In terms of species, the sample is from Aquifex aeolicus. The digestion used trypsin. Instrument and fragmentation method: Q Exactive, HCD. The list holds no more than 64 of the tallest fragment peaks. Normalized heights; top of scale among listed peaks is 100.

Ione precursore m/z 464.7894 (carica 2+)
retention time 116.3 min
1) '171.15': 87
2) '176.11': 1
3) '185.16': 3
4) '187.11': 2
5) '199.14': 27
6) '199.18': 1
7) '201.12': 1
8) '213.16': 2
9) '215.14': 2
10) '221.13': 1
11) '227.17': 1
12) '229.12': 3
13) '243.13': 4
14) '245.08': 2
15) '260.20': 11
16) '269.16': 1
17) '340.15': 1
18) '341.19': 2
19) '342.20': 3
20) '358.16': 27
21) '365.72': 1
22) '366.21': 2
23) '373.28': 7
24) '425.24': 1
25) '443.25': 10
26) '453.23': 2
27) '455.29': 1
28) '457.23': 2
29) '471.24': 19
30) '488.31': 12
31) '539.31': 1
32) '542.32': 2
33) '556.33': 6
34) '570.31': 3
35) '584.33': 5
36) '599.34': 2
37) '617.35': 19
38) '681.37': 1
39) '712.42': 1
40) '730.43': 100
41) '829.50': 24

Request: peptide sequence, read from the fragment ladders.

Since the precursor at m/z 464.7894 has charge 2+, its neutral mass is 927.564 Da.

y series | from C-terminus | start H2O + H+ (19.018):
y2 260.20: +241.18 = a gap that could be K + L/I
y3 373.28: +113.08 = L/I
y4 488.31: +115.03 = D
y5 617.35: +129.04 = E
y6 730.43: +113.08 = L/I
y7 829.50: +99.07 = V
The gap from the last y ion to the whole peptide (MH+) is 99.07, which corresponds to V

Sequence with mass gaps: VVLEDL[241.18 Da]. Each L may be isoleucine.

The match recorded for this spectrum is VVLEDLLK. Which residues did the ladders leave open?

241.18 Da is LK, whose residues add up to 241.179.
Total: 927.564 Da calculated, 927.564 Da from the precursor.

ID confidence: high, 99%
Labelled peaks:
y6: 730.43
a2: 171.15
internal-LED: 358.16
b2: 199.14
y7: 829.50
y5: 617.35
internal-LEDL: 471.24
y4: 488.31
y2: 260.20
y3: 373.28
internal-LE: 243.13
internal-VLE: 342.20
internal-VL-CO: 185.16
internal-DL: 229.12
internal-VLED: 457.23
y5-H2O: 599.34
internal-VL: 213.16
internal-LE-CO: 215.14
internal-ED: 245.08
internal-LL: 227.17
y6-H2O: 712.42
internal-LL-CO: 199.18
internal-LED-H2O: 340.15
internal-DL-CO: 201.12
y6^2: 365.72